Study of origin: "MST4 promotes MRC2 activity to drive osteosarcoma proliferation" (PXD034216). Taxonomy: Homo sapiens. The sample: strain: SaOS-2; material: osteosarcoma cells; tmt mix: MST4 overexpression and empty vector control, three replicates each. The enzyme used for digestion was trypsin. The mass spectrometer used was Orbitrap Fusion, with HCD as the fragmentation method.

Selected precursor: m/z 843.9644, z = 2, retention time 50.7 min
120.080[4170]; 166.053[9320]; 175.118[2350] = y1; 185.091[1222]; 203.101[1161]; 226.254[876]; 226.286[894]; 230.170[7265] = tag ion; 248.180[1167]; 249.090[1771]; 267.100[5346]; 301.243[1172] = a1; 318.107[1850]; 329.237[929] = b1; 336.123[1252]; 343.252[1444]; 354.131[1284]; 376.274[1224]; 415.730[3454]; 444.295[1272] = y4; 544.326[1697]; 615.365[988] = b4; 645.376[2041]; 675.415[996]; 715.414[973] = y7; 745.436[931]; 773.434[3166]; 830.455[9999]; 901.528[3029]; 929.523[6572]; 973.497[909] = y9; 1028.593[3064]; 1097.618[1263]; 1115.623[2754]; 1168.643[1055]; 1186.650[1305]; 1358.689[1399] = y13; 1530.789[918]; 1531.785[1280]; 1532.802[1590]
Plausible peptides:
- [TMT6plex]-VGTQVEEAAEGVLR (fairly confident)
Modifications: a TMT 6/10/11-plex tag on the N-terminus | Formula: C69[13C]4H124N19[15N]O25 | Mass error: -0.5 ppm | Matched intensity: 18% | From protein: E3 ubiquitin-protein ligase TRIM56 (TRIM56, Q9BRZ2) | Location: 251-264 | Protein's organism: Homo sapiens | Precursor neutral mass: 1685.914 Da